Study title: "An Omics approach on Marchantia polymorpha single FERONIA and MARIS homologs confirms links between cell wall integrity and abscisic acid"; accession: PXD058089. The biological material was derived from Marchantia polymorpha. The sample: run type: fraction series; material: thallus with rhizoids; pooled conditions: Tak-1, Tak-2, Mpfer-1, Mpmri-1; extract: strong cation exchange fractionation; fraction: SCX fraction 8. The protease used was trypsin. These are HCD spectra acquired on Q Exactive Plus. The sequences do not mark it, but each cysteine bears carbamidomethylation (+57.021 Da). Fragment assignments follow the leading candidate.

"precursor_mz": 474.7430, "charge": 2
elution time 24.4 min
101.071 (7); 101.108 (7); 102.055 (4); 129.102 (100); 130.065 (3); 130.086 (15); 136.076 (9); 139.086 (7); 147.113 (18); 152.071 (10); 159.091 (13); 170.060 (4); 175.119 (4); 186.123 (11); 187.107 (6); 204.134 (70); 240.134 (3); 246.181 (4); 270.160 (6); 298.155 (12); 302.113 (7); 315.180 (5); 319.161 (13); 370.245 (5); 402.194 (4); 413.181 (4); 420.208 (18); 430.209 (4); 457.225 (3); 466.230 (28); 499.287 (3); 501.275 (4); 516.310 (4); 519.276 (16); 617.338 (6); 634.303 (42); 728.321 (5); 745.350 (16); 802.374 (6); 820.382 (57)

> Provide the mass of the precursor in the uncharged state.
The expression (m/z − 1.00728) × 2 evaluates to 947.471 Da.

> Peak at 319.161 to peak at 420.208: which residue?
For a gap of 101.047, the match is threonine (T), with residue mass 101.048.

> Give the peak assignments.
147.113: y1 +K; 204.134: y2 +G; 319.161: y3 +D; 420.208: y4 +T; 519.276: y5 +V; 634.303: y6 +D; 820.382: y7 +W; 315.180: b2 +KW; 430.209: b3 +D; 745.350: b6 +VTD; 802.374: b7 +G; 129.102: y1-H2O; 130.086: y1-NH3; 186.123: y2-H2O; 187.107: y2-NH3; 402.194: y4-H2O; 298.155: b2-NH3; 413.181: b3-NH3; 728.321: b6-NH3; 101.108: a1; 466.230: p-NH3(2+); 302.113: WD internal; 159.091: immonium W

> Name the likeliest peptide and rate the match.
* KWDVTDGK | confident, 99%

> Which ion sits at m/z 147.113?
The identity of the m/z 147.113 peak is y1: the last residue (K), charge 1+.